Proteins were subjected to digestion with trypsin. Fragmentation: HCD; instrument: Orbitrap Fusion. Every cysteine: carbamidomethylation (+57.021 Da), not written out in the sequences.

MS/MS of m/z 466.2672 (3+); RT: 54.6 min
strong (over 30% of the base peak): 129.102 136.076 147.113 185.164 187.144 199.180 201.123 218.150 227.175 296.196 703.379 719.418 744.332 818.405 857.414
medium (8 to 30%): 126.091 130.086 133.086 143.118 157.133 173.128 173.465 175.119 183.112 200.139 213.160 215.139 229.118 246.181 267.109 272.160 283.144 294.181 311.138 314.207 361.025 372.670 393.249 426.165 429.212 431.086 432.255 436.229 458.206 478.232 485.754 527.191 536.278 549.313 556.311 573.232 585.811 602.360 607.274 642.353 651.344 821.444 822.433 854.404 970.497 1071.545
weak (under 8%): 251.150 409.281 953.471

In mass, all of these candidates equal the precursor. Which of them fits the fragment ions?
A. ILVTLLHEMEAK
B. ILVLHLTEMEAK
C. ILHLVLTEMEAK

Answer: A

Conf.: very high, 99%
Peak annotations: 199.180 (a2); 744.332 (y6); 129.102 (y1-H2O); 147.113 (y1); 201.123 (y2-NH3); 296.196 (int(LVT-H2O)); 857.414 (y7); 218.150 (y2); 227.175 (b2); 130.086 (y1-NH3); 607.274 (y5); 536.278 (y9^2+); 1071.545 (y9); 970.497 (y8); 372.670 (y6^2+); 585.811 (y10^2+); 478.232 (y4); 429.212 (y7^2+); 314.207 (int(LVT)); 200.139 (y2-H2O); 527.191 (int(HEME)); 485.754 (y8^2+); 642.353 (y11^2+); 953.471 (y8-NH3); 409.281 (b4-H2O)